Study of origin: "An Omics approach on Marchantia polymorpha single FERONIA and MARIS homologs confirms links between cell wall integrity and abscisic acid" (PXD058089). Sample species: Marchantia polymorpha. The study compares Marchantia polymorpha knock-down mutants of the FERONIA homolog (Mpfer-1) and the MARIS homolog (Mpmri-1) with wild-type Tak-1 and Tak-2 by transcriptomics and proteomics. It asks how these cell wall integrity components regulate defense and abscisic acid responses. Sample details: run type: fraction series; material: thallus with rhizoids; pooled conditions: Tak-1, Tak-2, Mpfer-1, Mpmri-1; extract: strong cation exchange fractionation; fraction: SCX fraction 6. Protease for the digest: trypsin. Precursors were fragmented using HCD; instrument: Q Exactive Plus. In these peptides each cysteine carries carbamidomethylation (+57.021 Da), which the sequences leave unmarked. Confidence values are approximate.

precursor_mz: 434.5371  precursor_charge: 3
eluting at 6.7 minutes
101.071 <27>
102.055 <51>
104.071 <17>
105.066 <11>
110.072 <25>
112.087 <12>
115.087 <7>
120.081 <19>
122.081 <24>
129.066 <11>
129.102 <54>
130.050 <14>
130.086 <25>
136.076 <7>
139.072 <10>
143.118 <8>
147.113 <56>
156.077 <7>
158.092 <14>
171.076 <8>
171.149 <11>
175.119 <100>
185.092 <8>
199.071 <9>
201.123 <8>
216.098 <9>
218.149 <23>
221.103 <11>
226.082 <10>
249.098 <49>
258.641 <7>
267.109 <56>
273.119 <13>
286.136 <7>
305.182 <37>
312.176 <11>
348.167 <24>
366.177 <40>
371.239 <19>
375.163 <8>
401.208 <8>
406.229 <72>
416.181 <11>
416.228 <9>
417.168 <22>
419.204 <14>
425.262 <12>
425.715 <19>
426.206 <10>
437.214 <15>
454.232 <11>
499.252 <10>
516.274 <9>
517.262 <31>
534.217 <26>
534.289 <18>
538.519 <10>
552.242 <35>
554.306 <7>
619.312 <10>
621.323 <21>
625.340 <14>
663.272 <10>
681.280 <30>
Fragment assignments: imm. Q (101.07), a1 (102.06), imm. H (110.07), y1-H2O (129.10), y1-NH3 (130.09), y1 (147.11), y2-NH3 (201.12), internal SQ (216.10), y2 (218.15), b2-H2O (249.10), y5-H2O^2+ (258.64), b2 (267.11), y3 (305.18), b3-H2O (348.17), b3 (366.18), y4 (406.23), b4-H2O (419.20), b4 (437.21), y5-H2O (516.27), y5-NH3 (517.26), b10-NH3^2+ (534.22), y5 (534.29), b5 (552.24), y6 (621.32), b6-H2O (663.27), b6 (681.28)
Candidate: EHVADESQTSAK [secure]
PTMs: none
Formula: C52H84N16O23
Backbone bonds with an ion: 10 of 11
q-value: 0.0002